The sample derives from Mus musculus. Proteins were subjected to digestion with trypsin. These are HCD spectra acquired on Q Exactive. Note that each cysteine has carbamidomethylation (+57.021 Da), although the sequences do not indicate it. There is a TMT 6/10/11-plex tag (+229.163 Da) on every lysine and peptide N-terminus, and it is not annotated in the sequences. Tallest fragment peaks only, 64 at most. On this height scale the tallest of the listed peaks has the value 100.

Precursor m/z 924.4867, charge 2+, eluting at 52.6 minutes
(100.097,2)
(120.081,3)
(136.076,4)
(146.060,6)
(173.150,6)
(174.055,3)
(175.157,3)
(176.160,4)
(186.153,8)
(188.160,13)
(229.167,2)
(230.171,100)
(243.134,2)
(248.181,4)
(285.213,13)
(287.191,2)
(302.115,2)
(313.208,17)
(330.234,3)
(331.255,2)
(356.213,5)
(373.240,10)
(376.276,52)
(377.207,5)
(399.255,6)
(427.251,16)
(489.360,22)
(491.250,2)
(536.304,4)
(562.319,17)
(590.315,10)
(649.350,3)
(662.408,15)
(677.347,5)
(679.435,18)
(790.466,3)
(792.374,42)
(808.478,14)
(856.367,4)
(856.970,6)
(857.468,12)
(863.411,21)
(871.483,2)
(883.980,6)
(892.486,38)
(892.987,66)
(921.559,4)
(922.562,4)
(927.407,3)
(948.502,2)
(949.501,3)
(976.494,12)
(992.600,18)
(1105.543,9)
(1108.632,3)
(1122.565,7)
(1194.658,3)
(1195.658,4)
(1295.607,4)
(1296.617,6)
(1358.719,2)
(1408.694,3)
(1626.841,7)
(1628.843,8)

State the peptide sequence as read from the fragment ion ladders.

The precursor ion at m/z 924.4867 carries charge 2+, so its neutral mass is 1846.959 Da.

From a start of water plus a proton (19.018), the y ions read from the C-terminal end:
y1 376.276: +357.258 = K(+229.16)
y2 489.360: +113.084 = L/I
y3 679.435: +190.075 = W(+3.99)
y4 808.478: +129.043 = E
y5 921.559: +113.081 = L/I
y6 992.600: +71.041 = A
y8 1194.658: +202.058 = a gap that may be A + M, or D + S (this step gives no order)
Difference between MH+ and the last y ion: 653.31 = residues not identified by this step

b-ion ladder, read starting at the N-terminus, from a single proton (1.007):
b1 377.207: +376.200 = M(+15.99) with the terminal +229.16
b2 491.250: +114.043 = N
b? 856.367: +365.117 = residues not identified by this step
b? 927.407: +71.040 = A

The complement of y 1194.658 lies 163.07 from b 491.250: Y

Sequence with mass gaps: M(ox)NY<202.058>ALEW(kyn)LK. L = Leu or Ile.

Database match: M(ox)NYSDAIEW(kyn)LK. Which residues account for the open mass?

202.058: SD, 202.059 by calculation
Whole peptide: calculated 1846.954 Da, measured 1846.959.

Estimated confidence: strong
Marked peaks:
m/z 376.276: y1
m/z 489.360: y2
m/z 679.435: y3
m/z 808.478: y4
m/z 921.559: y5
m/z 992.600: y6
m/z 1194.658: y8
m/z 377.207: b1
m/z 491.250: b2
m/z 856.367: b5
m/z 927.407: b6
m/z 662.408: y3-NH3
m/z 790.466: y4-H2O
m/z 427.251: b2-CH4SO
m/z 590.315: b3-CH4SO
m/z 677.347: b4-CH4SO
m/z 792.374: b5-CH4SO
m/z 863.411: b6-CH4SO
m/z 976.494: b7-CH4SO
m/z 1105.543: b8-CH4SO
m/z 1295.607: b9-CH4SO
m/z 1408.694: b10-CH4SO
m/z 892.486: precursor-CH4SO 2+
m/z 136.076: imm. Y
m/z 230.171: tag ion
m/z 892.987: precursor-CH4SO 2+ M+1
m/z 922.562: y5 M+1
m/z 1195.658: y8 M+1
m/z 1296.617: b9-CH4SO M+1